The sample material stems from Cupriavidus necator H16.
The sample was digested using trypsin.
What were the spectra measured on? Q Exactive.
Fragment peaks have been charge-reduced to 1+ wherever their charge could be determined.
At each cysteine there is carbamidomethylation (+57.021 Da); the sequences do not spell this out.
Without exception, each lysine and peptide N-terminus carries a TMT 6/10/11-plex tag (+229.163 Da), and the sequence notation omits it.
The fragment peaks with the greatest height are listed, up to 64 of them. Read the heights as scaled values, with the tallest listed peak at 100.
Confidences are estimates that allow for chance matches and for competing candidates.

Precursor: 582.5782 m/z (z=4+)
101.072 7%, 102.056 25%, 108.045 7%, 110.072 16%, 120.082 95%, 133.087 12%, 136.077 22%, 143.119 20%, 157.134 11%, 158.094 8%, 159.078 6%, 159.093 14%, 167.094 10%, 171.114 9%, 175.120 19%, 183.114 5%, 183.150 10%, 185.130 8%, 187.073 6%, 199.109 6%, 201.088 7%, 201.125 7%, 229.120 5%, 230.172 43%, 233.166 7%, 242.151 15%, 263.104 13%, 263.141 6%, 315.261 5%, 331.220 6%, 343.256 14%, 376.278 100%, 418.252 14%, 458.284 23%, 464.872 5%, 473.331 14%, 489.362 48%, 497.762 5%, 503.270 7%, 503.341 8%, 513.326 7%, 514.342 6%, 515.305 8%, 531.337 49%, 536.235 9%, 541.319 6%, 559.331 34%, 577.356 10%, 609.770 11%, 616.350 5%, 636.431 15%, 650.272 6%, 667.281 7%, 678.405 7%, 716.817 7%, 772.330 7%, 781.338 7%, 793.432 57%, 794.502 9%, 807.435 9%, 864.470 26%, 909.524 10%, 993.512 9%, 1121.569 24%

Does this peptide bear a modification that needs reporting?
Negative.

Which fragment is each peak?
y1 at 376.278; y2 at 489.362; y3 at 636.431; y5 at 794.502; y6 at 909.524; b1 at 331.220; b2 at 418.252; b3 at 531.337; b4 at 678.405; b5 at 793.432; b6 at 864.470; b7 at 993.512; b9 at 1121.569; b3-H2O at 513.326; a3 at 503.341; internal GI-CO at 143.119; internal IA-CO at 157.134; internal GT at 159.078; internal GI at 171.114; internal SI-H2O at 183.114; internal IA at 185.130; internal DA at 187.073; internal AE at 201.088; internal SI at 201.125; internal LD at 229.120; internal AGI at 242.151; internal FD at 263.104; immonium E at 102.056; immonium F at 120.082; intact tag at 230.172

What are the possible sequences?
TSIFDAEAGIALDGTFIK (firm)

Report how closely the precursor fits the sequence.
Computed m/z 582.5779, giving +0.5 ppm error.

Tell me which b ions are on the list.
b1, b2, b3, b4, b5, b6, b7 and b9.

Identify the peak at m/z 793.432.
Assignment for m/z 793.432: b5, i.e. the first 5 residues (TSIFD), charge 1+.